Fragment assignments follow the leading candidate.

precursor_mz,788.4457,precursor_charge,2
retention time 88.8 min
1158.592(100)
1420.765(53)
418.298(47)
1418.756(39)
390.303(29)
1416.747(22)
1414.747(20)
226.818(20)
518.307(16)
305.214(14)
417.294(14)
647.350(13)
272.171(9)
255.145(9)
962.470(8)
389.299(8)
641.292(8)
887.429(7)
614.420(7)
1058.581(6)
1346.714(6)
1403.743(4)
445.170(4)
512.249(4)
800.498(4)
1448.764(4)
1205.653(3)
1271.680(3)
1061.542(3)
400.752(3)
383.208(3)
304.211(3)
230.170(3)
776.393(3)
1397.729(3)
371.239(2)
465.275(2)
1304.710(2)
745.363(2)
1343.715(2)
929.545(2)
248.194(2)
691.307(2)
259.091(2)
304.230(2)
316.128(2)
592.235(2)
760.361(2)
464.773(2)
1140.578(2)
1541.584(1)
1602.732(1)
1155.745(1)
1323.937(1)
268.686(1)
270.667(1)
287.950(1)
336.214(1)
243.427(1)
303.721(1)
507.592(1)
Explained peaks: 255.145 = y2-NH3; 259.091 = int. EE; 272.171 = y2; 305.214 = whole tag; 316.128 = int. WE; 371.239 = y3; 383.208 = int. PVW; 390.303 = a1; 418.298 = b1; 445.170 = int. WEE; 512.249 = int. PVWE; 518.307 = y4; 592.235 = int. WEEF; 614.420 = b3; 641.292 = int. PVWEE; 647.350 = y5; 776.393 = y6; 800.498 = b4; 929.545 = b5; 962.470 = y7; 1058.581 = b6; 1061.542 = y8; 1140.578 = y9-H2O; 1158.592 = y9; 1205.653 = b7; 1304.710 = b8
Leading candidate: [+304.2071]-IPVWEEFVPR (confident)
Chemical formula: C70[13C]7H115N15[15N]2O18
Calculated mass: 1574.8782 Da
Bond coverage: 8 of 9
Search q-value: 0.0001
Measured neutral mass: 1574.877 Da

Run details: Enzymatic digestion was performed using trypsin. Instrument = Orbitrap Fusion Lumos.